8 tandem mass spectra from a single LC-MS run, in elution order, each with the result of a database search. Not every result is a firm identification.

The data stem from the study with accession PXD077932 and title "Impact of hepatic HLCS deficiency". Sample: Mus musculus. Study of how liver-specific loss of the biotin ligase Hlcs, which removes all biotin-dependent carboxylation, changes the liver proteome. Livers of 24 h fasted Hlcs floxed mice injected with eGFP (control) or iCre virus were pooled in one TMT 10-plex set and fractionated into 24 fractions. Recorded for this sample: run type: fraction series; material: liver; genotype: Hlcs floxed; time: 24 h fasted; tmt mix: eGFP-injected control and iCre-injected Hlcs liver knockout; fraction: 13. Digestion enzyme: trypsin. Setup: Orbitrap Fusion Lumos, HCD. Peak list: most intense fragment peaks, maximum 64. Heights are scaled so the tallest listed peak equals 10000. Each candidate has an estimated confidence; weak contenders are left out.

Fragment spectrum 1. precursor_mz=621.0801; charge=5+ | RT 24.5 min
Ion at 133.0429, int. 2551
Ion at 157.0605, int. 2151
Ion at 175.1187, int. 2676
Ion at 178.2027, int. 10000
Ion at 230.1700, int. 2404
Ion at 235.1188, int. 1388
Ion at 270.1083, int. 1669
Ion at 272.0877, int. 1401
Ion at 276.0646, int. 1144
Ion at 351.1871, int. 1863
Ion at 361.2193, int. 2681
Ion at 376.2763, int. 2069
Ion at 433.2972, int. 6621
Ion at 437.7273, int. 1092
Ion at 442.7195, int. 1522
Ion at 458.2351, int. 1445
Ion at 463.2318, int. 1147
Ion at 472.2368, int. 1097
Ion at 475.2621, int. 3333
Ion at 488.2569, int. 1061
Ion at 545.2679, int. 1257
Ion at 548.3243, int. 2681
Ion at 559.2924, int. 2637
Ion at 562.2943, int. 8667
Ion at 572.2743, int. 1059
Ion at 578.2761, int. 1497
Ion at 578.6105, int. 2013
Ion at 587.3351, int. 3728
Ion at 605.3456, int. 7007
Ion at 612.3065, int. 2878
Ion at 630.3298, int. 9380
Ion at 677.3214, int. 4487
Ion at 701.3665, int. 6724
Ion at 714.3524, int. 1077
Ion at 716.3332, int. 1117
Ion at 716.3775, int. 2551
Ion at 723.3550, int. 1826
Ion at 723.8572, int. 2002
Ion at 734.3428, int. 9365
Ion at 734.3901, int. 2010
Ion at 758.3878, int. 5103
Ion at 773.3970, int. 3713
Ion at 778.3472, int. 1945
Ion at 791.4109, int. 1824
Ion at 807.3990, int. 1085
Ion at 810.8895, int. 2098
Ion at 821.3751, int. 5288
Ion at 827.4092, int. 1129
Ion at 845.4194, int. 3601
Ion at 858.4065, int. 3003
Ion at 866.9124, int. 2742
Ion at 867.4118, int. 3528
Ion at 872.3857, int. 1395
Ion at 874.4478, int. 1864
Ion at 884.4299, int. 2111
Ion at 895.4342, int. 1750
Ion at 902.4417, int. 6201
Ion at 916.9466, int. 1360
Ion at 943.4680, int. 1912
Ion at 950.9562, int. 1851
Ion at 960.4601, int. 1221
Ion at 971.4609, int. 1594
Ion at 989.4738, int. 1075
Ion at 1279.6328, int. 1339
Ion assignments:
133.0429,C(cam) immonium
175.1187,y1
270.1083,b3-18
361.2193,y3
458.2351,y4-17
475.2621,y4
545.2679,y5-17
562.2943,y5
578.2761,b15(3+)
578.6105,b15(3+) M+1
677.3214,y6
716.3332,y7-18
734.3428,y7
778.3472,b7
821.3751,y8
866.9124,b15(2+)
867.4118,b15(2+) M+1
950.9562,b17-18(2+)
Sequence: [Acetyl]-ASSPHQQLLHHHSTEVSC[Carbamidomethyl]DSSGDSNSVR (90%)
Elemental formula: C124H193N43O49S | Mass error: -0.4 ppm | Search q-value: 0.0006 | Neutral mass: 3100.364 Da

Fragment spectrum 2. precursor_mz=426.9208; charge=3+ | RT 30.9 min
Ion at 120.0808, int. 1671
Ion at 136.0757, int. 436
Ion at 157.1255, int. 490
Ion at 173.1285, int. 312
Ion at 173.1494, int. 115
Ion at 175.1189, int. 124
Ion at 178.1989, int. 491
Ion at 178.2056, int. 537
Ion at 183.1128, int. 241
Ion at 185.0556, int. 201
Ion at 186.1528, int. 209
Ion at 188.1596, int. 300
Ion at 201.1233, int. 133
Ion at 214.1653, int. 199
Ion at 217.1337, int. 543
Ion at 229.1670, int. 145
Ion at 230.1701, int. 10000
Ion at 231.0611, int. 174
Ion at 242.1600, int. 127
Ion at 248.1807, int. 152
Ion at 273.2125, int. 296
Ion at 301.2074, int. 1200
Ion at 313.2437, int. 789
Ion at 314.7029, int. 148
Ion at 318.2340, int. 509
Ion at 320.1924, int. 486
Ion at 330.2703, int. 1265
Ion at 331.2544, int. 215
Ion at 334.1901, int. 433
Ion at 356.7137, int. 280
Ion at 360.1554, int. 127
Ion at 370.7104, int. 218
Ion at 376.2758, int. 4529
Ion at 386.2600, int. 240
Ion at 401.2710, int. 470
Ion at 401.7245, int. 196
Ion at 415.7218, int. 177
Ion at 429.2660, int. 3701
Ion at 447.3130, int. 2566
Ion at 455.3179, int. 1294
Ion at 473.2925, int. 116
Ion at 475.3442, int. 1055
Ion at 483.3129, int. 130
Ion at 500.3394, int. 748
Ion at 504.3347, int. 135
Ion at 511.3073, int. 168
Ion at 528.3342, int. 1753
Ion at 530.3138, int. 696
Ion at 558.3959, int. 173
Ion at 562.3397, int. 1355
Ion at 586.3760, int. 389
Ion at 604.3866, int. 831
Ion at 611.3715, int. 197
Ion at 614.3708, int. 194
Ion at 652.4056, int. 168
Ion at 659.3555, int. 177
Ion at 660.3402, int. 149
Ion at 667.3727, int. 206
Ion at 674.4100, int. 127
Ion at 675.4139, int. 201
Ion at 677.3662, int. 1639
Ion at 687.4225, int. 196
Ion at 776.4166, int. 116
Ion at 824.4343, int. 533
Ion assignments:
230.1701,intact tag
273.2125,a1
301.2074,b1
376.2758,y1
401.2710,a2
429.2660,b2
475.3442,y2
500.3394,a3
511.3073,b3-17
528.3342,b3
586.3760,y3-18
604.3866,y3
611.3715,b4-64
687.4225,y4-64
Sequence: [TMT6plex]-AQVM[Oxidation]EVK[TMT6plex] (99%)
Elemental formula: C50[13C]8H101N11[15N]2O16S | Mass error: -1.0 ppm | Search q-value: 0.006 | Neutral mass: 1277.741 Da

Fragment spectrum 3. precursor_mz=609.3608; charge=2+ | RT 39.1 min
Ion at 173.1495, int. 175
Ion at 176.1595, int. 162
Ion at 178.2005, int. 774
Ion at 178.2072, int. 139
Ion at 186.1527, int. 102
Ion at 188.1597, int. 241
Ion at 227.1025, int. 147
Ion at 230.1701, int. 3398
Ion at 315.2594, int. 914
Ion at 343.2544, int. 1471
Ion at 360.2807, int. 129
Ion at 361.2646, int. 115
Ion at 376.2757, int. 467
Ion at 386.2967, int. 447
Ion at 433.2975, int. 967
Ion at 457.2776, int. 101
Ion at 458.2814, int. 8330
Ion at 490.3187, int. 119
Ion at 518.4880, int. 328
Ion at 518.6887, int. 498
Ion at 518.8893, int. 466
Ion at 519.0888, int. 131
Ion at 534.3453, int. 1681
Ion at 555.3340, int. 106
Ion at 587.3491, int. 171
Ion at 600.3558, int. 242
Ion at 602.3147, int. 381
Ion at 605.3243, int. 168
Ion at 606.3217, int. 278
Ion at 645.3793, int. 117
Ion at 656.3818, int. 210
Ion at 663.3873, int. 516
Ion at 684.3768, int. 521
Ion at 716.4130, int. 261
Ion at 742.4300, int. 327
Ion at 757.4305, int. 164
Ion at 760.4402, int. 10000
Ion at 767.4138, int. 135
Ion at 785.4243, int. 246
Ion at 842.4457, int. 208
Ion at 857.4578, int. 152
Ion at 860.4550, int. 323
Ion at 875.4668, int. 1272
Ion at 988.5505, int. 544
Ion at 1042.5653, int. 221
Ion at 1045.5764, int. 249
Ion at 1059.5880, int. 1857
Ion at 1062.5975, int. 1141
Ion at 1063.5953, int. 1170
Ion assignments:
227.1025,PE internal
230.1701,intact tag
315.2594,a1
343.2544,b1
376.2757,y1
433.2975,y2
458.2814,b2
534.3453,y3
555.3340,b3
600.3558,prec-18(2+)
645.3793,y4-18
656.3818,a4
663.3873,y4
684.3768,b4
742.4300,y5-18
757.4305,a5
760.4402,y5
767.4138,b5-18
785.4243,b5
842.4457,b6
857.4578,y6-18
875.4668,y6
Sequence: [TMT6plex]-LDPETGK[TMT6plex] (99%)
Elemental formula: C48[13C]8H94N10[15N]2O17 | Mass error: +0.1 ppm | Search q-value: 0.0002 | Neutral mass: 1216.707 Da

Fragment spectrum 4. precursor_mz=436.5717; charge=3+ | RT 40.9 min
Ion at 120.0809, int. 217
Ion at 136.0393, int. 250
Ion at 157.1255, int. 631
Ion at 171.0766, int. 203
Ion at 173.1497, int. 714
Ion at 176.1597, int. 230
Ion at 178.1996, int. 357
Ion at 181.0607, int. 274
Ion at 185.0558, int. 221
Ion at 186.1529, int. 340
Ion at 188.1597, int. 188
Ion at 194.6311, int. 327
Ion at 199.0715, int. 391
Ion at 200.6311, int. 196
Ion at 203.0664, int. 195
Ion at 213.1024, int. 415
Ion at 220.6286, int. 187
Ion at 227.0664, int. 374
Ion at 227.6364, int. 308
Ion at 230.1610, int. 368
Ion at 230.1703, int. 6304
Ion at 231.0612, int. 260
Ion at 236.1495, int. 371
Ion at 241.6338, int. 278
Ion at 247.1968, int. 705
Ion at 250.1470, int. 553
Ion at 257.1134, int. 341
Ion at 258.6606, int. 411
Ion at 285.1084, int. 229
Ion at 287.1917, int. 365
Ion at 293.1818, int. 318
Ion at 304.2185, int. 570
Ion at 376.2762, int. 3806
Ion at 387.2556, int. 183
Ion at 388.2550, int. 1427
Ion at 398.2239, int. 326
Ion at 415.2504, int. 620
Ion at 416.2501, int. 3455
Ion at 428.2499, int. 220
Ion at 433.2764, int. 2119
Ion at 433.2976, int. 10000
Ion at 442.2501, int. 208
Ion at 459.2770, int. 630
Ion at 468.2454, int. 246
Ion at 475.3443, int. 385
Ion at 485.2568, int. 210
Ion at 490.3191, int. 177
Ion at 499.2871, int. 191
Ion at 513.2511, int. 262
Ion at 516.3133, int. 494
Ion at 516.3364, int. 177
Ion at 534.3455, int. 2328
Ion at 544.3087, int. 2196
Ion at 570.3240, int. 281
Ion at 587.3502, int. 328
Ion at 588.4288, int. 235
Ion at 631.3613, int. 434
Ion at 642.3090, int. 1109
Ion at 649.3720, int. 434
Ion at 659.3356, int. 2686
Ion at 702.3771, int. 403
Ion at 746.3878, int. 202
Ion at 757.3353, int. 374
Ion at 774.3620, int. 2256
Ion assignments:
203.0664,DD-28 internal
230.1703,intact tag
231.0612,DD internal
376.2762,y1
388.2550,a1
416.2501,b1
433.2976,y2
516.3133,a2
516.3364,y3-18
534.3455,y3
544.3087,b2
631.3613,y4-18
642.3090,b3-17
649.3720,y4
659.3356,b3
746.3878,y5-18
757.3353,b4-17
774.3620,b4
Sequence: [TMT6plex]-WQDDTGK[TMT6plex] (99%)
Elemental formula: C52[13C]8H92N12[15N]2O18 | Mass error: +0.7 ppm | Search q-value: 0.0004 | Neutral mass: 1306.693 Da

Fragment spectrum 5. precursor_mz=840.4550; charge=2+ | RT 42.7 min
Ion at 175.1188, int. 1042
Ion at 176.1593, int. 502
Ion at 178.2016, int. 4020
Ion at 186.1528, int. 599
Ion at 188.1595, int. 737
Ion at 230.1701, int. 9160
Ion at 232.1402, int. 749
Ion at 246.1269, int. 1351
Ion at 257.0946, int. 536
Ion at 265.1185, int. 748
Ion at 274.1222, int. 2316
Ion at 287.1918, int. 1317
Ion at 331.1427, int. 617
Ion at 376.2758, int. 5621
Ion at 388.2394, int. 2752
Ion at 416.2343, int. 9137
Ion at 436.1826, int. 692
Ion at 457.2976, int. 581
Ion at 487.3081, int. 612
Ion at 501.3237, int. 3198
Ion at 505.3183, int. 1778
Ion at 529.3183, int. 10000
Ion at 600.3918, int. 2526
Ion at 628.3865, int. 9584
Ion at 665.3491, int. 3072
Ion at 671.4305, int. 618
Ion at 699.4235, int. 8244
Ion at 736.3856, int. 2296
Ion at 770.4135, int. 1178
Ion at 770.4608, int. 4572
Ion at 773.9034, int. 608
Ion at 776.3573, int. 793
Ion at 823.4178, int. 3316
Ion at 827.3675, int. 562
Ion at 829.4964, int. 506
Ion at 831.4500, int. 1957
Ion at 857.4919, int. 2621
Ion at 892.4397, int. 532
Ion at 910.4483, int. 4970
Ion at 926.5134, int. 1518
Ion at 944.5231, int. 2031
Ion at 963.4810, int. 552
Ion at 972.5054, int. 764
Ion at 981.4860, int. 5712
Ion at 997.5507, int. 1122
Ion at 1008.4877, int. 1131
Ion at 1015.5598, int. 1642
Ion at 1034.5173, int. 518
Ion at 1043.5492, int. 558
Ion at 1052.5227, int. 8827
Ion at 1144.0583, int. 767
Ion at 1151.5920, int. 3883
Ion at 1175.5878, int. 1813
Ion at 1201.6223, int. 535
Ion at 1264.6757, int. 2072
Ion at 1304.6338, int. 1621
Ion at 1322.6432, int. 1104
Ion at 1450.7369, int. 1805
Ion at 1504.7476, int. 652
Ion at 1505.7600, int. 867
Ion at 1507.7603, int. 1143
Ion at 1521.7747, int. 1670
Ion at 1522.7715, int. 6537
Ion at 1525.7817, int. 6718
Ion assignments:
230.1701,intact tag
287.1918,b1
376.2758,y1
388.2394,a2
416.2343,b2
487.3081,y2-18
501.3237,a3
505.3183,y2
529.3183,b3
600.3918,a4
628.3865,b4
665.3491,y3
671.4305,a5
699.4235,b5
736.3856,y4
770.4608,b6
823.4178,y5
829.4964,a7
831.4500,prec-18(2+)
857.4919,b7
892.4397,y6-18
910.4483,y6
926.5134,b8-18
944.5231,b8
963.4810,y7-18
981.4860,y7
997.5507,b9-18
1015.5598,b9
1034.5173,y8-18
1052.5227,y8
1151.5920,y9
1175.5878,b10
1264.6757,y10
1304.6338,b11
Sequence: [TMT6plex]-GELVAASSAC[Carbamidomethyl]EK[TMT6plex] (99%)
Elemental formula: C65[13C]8H124N16[15N]2O24S | Mass error: -0.7 ppm | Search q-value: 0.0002 | Neutral mass: 1678.895 Da

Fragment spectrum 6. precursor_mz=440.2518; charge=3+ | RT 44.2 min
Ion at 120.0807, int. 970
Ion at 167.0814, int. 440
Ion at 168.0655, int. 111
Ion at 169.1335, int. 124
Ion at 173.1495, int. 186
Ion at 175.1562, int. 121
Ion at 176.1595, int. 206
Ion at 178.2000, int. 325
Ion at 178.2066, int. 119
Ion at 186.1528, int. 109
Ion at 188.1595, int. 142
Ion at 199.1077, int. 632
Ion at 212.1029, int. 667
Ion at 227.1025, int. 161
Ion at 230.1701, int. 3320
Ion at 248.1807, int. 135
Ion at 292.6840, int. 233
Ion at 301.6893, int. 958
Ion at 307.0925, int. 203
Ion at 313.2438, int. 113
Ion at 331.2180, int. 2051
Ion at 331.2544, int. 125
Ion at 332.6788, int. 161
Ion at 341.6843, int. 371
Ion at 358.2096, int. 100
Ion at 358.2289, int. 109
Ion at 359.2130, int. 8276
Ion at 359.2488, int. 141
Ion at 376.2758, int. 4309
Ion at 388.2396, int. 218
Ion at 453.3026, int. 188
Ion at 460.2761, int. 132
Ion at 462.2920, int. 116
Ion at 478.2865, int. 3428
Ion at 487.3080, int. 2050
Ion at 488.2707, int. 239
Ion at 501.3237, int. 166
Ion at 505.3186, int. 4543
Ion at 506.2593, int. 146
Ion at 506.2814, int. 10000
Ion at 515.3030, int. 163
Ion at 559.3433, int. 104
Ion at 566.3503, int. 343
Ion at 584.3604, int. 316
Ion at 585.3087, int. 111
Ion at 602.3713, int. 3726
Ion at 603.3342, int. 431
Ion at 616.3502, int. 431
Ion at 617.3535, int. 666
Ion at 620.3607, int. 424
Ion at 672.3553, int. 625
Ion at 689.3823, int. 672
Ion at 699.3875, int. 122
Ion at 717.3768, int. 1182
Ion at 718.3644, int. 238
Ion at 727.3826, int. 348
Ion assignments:
120.0807,F immonium
199.1077,PE-28 internal
212.1029,PN internal
227.1025,PE internal
230.1701,intact tag
292.6840,y3-18(2+)
301.6893,y3(2+)
331.2180,a1
359.2130,b1
359.2488,y1-17
376.2758,y1
478.2865,a2
487.3080,y2-18
488.2707,b2-18
505.3186,y2
506.2814,b2
584.3604,y3-18
602.3713,y3
603.3342,b3
689.3823,a4
699.3875,y4-17
717.3768,b4
Sequence: [TMT6plex]-EFPNPEK[TMT6plex] (99%)
Elemental formula: C55[13C]8H97N11[15N]2O17 | Mass error: +0.1 ppm | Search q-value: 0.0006 | Neutral mass: 1317.734 Da

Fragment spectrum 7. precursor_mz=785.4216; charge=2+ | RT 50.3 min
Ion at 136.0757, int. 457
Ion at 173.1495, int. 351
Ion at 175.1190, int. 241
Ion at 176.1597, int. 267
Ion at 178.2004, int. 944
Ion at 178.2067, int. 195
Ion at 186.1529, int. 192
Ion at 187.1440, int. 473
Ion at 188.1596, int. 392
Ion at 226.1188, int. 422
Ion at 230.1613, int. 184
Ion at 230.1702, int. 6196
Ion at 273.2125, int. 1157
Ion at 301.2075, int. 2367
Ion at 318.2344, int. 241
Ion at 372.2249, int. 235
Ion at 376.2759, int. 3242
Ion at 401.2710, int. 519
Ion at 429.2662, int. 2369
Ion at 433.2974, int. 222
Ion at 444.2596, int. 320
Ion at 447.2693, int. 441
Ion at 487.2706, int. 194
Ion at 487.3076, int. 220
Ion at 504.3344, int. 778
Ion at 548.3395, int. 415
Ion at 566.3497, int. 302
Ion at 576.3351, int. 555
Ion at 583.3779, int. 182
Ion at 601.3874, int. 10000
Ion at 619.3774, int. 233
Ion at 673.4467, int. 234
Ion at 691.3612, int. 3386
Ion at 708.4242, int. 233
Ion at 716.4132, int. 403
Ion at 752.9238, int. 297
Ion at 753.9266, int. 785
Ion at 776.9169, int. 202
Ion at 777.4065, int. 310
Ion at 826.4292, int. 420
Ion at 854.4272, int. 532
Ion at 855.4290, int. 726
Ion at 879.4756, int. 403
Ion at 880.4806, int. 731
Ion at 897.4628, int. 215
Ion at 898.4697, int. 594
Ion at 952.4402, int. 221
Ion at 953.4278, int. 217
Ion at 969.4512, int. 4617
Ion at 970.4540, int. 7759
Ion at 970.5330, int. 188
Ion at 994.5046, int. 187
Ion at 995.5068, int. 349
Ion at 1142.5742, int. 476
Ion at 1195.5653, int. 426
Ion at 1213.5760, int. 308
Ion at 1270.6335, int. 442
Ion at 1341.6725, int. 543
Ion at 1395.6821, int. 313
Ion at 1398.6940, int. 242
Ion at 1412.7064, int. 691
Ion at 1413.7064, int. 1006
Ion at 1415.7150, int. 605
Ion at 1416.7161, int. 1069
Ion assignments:
136.0757,Y immonium
226.1188,PQ internal
230.1702,intact tag
273.2125,a1
301.2075,b1
376.2759,y1
401.2710,a2
429.2662,b2
487.3076,y2-17
504.3344,y2
548.3395,a3
576.3351,b3
583.3779,y3-18
601.3874,y3
691.3612,b4
716.4132,y4
826.4292,a5
854.4272,b5
879.4756,y5
969.4512,b6
994.5046,y6
Sequence: [TMT6plex]-AQFDYDPQK[TMT6plex] (99%)
Elemental formula: C66[13C]8H110N14[15N]2O21 | Mass error: +2.9 ppm | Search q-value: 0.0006 | Neutral mass: 1568.829 Da

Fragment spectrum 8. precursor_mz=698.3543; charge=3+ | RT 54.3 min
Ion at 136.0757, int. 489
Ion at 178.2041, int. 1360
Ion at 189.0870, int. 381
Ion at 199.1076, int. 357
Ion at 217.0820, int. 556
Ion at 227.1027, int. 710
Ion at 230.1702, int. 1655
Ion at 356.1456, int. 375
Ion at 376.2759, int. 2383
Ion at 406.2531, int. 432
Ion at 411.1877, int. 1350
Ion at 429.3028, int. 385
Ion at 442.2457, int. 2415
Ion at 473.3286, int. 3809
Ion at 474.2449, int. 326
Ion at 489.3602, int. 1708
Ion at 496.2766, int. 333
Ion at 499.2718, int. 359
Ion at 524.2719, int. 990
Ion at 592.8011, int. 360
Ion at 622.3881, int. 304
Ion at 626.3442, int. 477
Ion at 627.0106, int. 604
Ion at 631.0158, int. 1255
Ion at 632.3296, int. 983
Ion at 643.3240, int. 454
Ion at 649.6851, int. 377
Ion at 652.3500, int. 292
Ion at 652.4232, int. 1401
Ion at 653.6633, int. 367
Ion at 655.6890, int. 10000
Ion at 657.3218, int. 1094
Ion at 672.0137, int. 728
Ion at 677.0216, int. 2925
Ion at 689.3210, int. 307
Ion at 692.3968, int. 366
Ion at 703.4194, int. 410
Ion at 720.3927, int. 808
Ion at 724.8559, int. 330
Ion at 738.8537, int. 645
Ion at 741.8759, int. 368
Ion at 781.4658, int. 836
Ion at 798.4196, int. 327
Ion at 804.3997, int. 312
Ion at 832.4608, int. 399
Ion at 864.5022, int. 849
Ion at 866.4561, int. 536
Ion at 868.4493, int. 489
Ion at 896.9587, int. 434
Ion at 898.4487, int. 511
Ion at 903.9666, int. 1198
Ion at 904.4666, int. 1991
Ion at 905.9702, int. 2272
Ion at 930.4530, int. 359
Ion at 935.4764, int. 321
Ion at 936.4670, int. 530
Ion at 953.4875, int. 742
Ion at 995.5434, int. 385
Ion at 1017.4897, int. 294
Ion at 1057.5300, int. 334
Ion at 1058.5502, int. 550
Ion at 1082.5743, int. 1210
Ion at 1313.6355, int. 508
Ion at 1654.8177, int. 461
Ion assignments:
136.0757,Y immonium
230.1702,intact tag
376.2759,y1
474.2449,b6(2+)
489.3602,y2
652.4232,y3
677.0216,prec-64(3+)
703.4194,b4
781.4658,y4
832.4608,b5
864.5022,y5-64
930.4530,b6-17
995.5434,y6-64
1017.4897,b7-17
1082.5743,y7-64
Sequence: [TMT6plex]-GM[Oxidation]LREDSMM[Oxidation]EYLK[TMT6plex] (45%); [TMT6plex]-GM[Oxidation]LREDSM[Oxidation]MEYLK[TMT6plex] (40%)
Neutral mass: 2092.041 Da